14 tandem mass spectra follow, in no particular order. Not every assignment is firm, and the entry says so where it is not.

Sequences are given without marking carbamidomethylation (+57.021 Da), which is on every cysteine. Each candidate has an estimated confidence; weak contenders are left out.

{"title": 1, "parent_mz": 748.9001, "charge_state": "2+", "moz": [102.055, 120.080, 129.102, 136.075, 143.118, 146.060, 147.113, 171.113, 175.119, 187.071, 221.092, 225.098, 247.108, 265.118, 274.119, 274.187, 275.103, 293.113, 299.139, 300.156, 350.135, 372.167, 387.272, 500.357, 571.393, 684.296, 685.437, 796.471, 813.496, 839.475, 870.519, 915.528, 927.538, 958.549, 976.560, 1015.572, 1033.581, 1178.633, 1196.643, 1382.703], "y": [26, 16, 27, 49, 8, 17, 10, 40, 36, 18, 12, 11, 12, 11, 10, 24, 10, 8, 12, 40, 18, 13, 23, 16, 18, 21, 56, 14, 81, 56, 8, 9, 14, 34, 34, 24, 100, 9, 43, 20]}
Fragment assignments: -
Suggested sequence: no peptide assigned

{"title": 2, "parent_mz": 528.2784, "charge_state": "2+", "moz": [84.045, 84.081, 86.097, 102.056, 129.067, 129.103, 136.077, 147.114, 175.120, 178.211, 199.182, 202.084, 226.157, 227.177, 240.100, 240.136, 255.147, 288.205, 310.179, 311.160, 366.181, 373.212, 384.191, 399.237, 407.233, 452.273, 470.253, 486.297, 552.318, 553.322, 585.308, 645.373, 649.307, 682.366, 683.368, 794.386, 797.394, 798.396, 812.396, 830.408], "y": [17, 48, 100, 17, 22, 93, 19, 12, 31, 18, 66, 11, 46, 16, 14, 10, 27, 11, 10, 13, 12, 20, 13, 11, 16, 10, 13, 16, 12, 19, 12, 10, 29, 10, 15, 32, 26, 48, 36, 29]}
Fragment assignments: [(147.114, "y1 +K"), (407.233, "y3 +M[Oxidation]L"), (683.368, "y5 +LY"), (798.396, "y6 +N[Deamidated]"), (649.307, "b5"), (129.103, "y1-H2O"), (240.136, "b2-H2O"), (84.045, "imm. E-H2O"), (84.081, "imm. K-NH3"), (86.097, "imm. L/I"), (102.056, "imm. E"), (136.077, "imm. Y")]
Suggested sequence: KEN[Deamidated]LYM[Oxidation]LK (confidence 99%)

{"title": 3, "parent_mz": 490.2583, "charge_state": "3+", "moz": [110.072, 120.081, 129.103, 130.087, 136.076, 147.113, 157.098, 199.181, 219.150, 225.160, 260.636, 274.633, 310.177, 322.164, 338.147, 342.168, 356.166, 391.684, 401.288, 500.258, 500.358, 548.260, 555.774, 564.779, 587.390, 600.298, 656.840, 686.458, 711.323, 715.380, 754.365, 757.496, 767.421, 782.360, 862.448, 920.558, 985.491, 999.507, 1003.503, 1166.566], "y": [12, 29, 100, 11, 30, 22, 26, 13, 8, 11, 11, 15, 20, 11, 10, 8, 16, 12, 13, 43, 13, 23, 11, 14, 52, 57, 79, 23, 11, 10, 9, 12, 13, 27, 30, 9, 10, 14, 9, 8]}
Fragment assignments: [(147.113, "y1 +K"), (310.177, "y2 +Y"), (715.380, "y5 +NKY"), (862.448, "y6 +F"), (999.507, "y7 +H"), (500.258, "y7 2+"), (564.779, "y8 2+ +E"), (600.298, "y9 2+ +A"), (656.840, "y10 2+ +L"), (129.103, "y1-H2O"), (130.087, "y1-NH3"), (555.774, "y8-H2O 2+"), (338.147, "int(AEH)"), (110.072, "imm. H"), (120.081, "imm. F"), (136.076, "imm. Y")]
Suggested sequence: [Acetyl]-ILAEHFNKYYK as its M+1 isotope (confidence 90%)

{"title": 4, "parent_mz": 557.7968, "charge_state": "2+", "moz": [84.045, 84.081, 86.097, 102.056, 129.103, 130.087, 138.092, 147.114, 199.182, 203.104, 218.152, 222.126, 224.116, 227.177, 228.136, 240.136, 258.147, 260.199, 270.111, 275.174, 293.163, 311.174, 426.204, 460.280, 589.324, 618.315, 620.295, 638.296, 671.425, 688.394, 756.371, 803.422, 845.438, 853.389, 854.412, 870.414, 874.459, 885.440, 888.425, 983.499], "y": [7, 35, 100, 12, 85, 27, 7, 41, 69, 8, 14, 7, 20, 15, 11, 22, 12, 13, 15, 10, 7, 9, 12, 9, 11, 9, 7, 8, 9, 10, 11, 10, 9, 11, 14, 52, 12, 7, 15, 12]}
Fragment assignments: [(147.114, "y1 +K"), (260.199, "y2 +I"), (460.280, "y4 +AE"), (589.324, "y5 +E"), (688.394, "y6 +V"), (803.422, "y7 +D"), (874.459, "y8 +A"), (240.136, "b2 +[Glu->pyro-Glu]-EK"), (311.174, "b3 +A"), (426.204, "b4 +D"), (129.103, "y1-H2O"), (130.087, "y1-NH3"), (222.126, "b2-H2O"), (293.163, "b3-H2O"), (84.045, "a1"), (84.081, "imm. K-NH3"), (86.097, "imm. L/I"), (102.056, "imm. E")]
Suggested sequence: [Glu->pyro-Glu]-EKADVEAEIK as its M+1 isotope (confidence 99%)

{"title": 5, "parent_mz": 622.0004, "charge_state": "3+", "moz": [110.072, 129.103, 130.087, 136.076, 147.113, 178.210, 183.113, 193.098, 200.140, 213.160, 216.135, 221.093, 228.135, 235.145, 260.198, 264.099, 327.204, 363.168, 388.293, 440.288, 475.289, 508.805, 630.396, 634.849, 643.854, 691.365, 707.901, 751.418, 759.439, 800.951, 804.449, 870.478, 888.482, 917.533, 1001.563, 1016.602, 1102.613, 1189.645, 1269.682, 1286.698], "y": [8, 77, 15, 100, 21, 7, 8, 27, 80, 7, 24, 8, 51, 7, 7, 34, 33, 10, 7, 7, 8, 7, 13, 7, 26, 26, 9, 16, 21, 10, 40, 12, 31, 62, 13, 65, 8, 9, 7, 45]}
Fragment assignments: [(147.113, "y1 +K"), (260.198, "y2 +L"), (388.293, "y3 +K"), (630.396, "y5 +NQ"), (759.439, "y6 +E"), (888.482, "y7 +E"), (1001.563, "y8 +L"), (1102.613, "y9 +T"), (1189.645, "y10 +S"), (1286.698, "y11 +P"), (643.854, "y11 2+"), (707.901, "y12 2+ +K"), (751.418, "y13 2+ +S"), (800.951, "y14 2+ +V"), (129.103, "y1-H2O"), (130.087, "y1-NH3"), (870.478, "y7-H2O"), (1269.682, "y11-NH3"), (634.849, "y11-H2O 2+"), (136.076, "imm. Y")]
Suggested sequence: [Acetyl]-GYVSKPSTLEENQKLK as its M+1 isotope (confidence 99%)

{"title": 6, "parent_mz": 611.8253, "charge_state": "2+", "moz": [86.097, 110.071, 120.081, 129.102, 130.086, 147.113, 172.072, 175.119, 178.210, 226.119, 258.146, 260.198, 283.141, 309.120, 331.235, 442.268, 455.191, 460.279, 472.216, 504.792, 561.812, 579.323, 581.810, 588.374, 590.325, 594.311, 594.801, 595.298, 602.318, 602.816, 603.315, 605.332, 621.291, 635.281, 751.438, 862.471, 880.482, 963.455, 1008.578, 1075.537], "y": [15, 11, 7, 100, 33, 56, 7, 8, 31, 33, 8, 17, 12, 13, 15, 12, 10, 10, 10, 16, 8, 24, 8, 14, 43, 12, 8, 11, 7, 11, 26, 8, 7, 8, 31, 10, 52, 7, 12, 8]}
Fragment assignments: [(147.113, "y1 +K"), (260.198, "y2 +L"), (331.235, "y3 +A"), (460.279, "y4 +E"), (588.374, "y5 +K"), (751.438, "y6 +Y"), (880.482, "y7 +E"), (1008.578, "y8 +K"), (504.792, "y8 2+"), (963.455, "b8"), (129.102, "y1-H2O"), (130.086, "y1-NH3"), (442.268, "y4-H2O"), (862.471, "y7-H2O"), (602.816, "prec-H2O 2+"), (603.315, "prec-NH3 2+"), (258.146, "int(KE)"), (86.097, "imm. L/I")]
Suggested sequence: [Acetyl]-GN[Deamidated]KEYKEALK (confidence 70%); else [Acetyl]-GNKEYKEALK as its M+1 isotope (confidence 20%)
The extra dalton could be deamidation or an isotope peak.

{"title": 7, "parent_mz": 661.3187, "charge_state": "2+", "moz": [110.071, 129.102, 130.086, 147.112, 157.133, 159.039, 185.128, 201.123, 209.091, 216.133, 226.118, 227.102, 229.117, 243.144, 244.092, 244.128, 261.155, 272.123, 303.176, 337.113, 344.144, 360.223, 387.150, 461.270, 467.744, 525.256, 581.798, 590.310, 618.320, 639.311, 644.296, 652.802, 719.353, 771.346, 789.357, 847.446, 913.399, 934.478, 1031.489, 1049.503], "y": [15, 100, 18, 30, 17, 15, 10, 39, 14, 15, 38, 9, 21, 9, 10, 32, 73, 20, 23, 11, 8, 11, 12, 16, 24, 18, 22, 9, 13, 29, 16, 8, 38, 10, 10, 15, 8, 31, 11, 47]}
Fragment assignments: [(147.112, "y1 +K"), (261.155, "y2 +N"), (360.223, "y3 +V"), (461.270, "y4 +T"), (590.310, "y5 +E"), (719.353, "y6 +E"), (847.446, "y7 +K"), (934.478, "y8 +S"), (467.744, "y8 2+"), (1049.503, "y9 +D"), (525.256, "y9 2+"), (581.798, "y10 2+ +I"), (129.102, "y1-H2O"), (130.086, "y1-NH3"), (243.144, "y2-H2O"), (244.128, "y2-NH3"), (1031.489, "y9-H2O"), (201.123, "int(TV)"), (216.133, "int(SK)"), (229.117, "int(ID)")]
Suggested sequence: [Acetyl]-DIDSKEETVNK as its M+2 isotope (confidence 90%)

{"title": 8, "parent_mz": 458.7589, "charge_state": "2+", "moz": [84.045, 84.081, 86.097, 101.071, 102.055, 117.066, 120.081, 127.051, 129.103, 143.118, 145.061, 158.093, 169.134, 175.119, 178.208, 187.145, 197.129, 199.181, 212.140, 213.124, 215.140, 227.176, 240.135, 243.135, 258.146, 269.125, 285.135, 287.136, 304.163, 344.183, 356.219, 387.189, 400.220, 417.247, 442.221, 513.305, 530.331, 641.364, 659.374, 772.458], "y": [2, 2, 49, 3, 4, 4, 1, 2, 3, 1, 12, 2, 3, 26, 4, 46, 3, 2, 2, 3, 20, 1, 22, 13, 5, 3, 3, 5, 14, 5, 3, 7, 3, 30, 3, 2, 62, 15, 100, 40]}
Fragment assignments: [(175.119, "y1 +R"), (304.163, "y2 +E"), (417.247, "y3 +I"), (530.331, "y4 +L"), (659.374, "y5 +E"), (772.458, "y6 +L"), (158.093, "y1-NH3"), (287.136, "y2-NH3"), (400.220, "y3-NH3"), (513.305, "y4-NH3"), (641.364, "y5-H2O"), (199.181, "int(LI-CO)"), (215.140, "int(LE-CO)"), (227.176, "int(LI)"), (243.135, "int(LE)"), (356.219, "int(LEL)"), (84.045, "imm. E-H2O"), (86.097, "imm. L/I"), (102.055, "imm. E")]
Suggested sequence: [Acetyl]-TLELIER as its M+1 isotope (confidence 90%)

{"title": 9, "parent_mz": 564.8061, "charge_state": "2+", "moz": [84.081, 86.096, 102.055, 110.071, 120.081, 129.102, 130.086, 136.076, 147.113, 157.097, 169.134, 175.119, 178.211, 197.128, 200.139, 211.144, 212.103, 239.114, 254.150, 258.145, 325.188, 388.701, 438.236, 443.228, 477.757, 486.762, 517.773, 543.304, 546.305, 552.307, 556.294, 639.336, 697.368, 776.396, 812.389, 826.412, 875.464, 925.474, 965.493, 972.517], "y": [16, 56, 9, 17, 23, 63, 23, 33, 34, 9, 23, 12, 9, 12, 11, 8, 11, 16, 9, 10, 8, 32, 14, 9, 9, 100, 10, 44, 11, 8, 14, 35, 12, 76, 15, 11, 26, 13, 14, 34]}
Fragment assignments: [(147.113, "y1 +K"), (552.307, "y4 +YLE"), (639.336, "y5 +S"), (776.396, "y6 +H"), (388.701, "y6 2+"), (875.464, "y7 +V"), (438.236, "y7 2+"), (972.517, "y8 +P"), (486.762, "y8 2+"), (129.102, "y1-H2O"), (130.086, "y1-NH3"), (258.145, "y2-H2O"), (477.757, "y8-H2O 2+"), (169.134, "int(PV-CO)"), (197.128, "int(PV)"), (697.368, "int(PVHSYL)"), (84.081, "imm. K-NH3"), (86.096, "imm. L/I"), (102.055, "imm. E"), (110.071, "imm. H"), (136.076, "imm. Y")]
Suggested sequence: [Acetyl]-LPVHSYLEK as its M+1 isotope (confidence 90%)

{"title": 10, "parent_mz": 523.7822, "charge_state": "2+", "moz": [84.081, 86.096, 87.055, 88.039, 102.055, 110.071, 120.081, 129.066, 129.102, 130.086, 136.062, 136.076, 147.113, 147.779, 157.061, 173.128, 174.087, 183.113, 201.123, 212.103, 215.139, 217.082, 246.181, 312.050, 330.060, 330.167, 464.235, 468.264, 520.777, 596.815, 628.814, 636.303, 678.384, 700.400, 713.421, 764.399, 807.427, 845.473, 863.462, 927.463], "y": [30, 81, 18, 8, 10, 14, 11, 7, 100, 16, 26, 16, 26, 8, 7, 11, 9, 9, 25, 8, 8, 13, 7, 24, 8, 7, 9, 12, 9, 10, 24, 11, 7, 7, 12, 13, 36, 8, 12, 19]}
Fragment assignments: -
Suggested sequence: unidentified

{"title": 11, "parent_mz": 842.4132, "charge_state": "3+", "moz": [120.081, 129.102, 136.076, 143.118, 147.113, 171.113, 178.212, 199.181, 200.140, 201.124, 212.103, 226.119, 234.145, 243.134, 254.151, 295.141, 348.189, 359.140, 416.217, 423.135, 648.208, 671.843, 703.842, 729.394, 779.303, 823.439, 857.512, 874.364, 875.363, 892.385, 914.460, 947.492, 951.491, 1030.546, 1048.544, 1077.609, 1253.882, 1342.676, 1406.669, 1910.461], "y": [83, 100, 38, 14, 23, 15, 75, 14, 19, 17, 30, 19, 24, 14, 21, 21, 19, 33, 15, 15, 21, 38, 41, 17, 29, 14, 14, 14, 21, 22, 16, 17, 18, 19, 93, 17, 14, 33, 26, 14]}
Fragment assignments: -
Suggested sequence: no peptide assigned

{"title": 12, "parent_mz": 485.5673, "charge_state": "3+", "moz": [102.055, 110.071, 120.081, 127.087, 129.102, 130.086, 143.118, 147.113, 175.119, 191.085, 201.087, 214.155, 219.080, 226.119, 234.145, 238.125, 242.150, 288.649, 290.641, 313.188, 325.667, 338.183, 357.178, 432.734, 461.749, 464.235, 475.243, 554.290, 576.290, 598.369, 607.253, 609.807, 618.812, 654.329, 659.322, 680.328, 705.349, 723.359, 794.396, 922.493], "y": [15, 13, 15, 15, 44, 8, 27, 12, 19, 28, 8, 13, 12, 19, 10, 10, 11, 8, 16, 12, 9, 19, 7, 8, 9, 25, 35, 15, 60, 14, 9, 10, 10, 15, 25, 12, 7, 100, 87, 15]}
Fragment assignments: [(175.119, "y1 +R"), (338.183, "y2 +Y"), (475.243, "y3 +H"), (238.125, "y3 2+"), (576.290, "y4 +T"), (288.649, "y4 2+"), (723.359, "y5 +F"), (794.396, "y6 +A"), (922.493, "y7 +K"), (461.749, "y7 2+"), (554.290, "y9 2+ +AN"), (618.812, "y10 2+ +E"), (654.329, "y11 2+ +A"), (219.080, "b2 +M[Oxidation]A"), (705.349, "y5-H2O"), (609.807, "y10-H2O 2+"), (191.085, "a2"), (464.235, "prec-CH4SO 3+"), (201.087, "int(AE)"), (102.055, "imm. E"), (110.071, "imm. H"), (120.081, "imm. F")]
Suggested sequence: M[Oxidation]AEANKAFTHYR (confidence 99%)

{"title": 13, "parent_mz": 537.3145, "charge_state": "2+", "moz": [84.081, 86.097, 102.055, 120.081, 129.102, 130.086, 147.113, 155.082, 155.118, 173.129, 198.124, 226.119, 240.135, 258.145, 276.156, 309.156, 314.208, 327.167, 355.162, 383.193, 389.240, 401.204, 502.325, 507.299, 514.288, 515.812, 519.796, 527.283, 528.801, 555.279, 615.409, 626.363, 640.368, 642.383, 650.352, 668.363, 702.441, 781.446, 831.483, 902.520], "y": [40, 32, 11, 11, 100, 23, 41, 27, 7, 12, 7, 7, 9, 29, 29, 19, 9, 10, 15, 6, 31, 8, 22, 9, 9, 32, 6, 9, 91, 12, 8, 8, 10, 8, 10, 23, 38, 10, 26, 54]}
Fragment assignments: [(147.113, "y1 +K"), (276.156, "y2 +E"), (389.240, "y3 +I"), (502.325, "y4 +L"), (615.409, "y5 +I"), (831.483, "y7 +SE"), (129.102, "y1-H2O"), (130.086, "y1-NH3"), (258.145, "y2-H2O"), (528.801, "prec-NH3 2+"), (84.081, "imm. K-NH3"), (86.097, "imm. L/I"), (102.055, "imm. E")]
Suggested sequence: [Acetyl]-ISSEILIEK (confidence 90%)

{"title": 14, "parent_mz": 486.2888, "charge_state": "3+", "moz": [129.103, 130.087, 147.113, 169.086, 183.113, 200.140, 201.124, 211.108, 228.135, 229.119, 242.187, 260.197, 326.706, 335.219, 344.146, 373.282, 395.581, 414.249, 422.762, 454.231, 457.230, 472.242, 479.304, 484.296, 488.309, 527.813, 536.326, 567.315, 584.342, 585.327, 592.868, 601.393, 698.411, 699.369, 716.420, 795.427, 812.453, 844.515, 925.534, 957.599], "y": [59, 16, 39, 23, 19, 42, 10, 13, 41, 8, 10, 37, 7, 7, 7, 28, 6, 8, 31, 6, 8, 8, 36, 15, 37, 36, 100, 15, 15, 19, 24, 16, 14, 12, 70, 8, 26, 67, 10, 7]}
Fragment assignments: -
Suggested sequence: none found

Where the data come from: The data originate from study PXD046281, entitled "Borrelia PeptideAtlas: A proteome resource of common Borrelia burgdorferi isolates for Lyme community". The sample material stems from Borreliella burgdorferi.